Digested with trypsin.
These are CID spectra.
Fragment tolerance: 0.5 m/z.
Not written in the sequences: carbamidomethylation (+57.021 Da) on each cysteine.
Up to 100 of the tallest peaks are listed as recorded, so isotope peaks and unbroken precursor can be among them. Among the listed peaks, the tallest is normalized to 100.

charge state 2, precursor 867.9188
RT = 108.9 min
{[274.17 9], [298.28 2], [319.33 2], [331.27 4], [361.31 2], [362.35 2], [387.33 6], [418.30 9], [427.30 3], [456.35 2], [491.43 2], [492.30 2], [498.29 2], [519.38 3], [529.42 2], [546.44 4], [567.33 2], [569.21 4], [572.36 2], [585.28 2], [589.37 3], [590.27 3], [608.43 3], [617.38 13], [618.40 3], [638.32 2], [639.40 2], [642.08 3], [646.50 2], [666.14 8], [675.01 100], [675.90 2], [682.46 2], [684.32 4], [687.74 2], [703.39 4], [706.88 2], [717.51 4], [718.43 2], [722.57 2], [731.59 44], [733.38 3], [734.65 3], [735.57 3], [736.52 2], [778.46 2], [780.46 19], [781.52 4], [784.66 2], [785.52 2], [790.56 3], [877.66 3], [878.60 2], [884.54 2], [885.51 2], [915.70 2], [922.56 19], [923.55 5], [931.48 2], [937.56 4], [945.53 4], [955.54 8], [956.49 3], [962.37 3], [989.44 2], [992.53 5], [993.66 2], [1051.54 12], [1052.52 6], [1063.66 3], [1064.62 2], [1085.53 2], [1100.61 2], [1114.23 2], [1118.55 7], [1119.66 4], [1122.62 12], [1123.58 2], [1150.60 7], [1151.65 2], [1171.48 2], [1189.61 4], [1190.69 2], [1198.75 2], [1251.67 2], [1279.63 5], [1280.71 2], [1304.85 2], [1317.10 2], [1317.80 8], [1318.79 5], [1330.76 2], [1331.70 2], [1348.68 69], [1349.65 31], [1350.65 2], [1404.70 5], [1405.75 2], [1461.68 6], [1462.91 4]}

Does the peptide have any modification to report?
No reportable modification.

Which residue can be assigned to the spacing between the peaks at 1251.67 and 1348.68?
Here the gap is 97.01, a match for proline (P) with its residue mass of 97.05.

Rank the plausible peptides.
SWLPEAEAAYAQSPSK (very strong)

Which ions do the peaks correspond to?
274.17 = b2, 331.27 = y3, 387.33 = b3, 418.30 = y4, 546.44 = y5, 617.38 = y6, 618.40 = y6 iso1, 666.14 = y13-H2O(2+), 675.01 = y13(2+), 684.32 = b6, 731.59 = y14(2+), 780.46 = y7, 781.52 = y7 iso1, 922.56 = y9, 923.55 = y9 iso1, 937.56 = b9-H2O, 955.54 = b9, 956.49 = b9 iso1, 1051.54 = y10, 1052.52 = y10 iso1, 1118.55 = b10, 1119.66 = b10 iso1, 1122.62 = y11, 1123.58 = y11 iso1, 1189.61 = b11, 1190.69 = b11 iso1, 1251.67 = y12, 1317.80 = b12, 1318.79 = b12 iso1, 1348.68 = y13, 1349.65 = y13 iso1, 1404.70 = b13, 1405.75 = b13 iso1

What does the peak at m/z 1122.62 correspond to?
The m/z 1122.62 peak is y11, meaning the last 11 residues (AEAAYAQSPSK), charge 1+.

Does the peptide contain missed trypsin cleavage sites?
No missed cleavages.

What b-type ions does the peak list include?
b2, b3, b6, b9, b10, b11, b12 and b13.

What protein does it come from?
Peptidase M48 domain-containing protein (Bd2068, Q6MLE4, Bdellovibrio bacteriovorus), residues 255 to 270.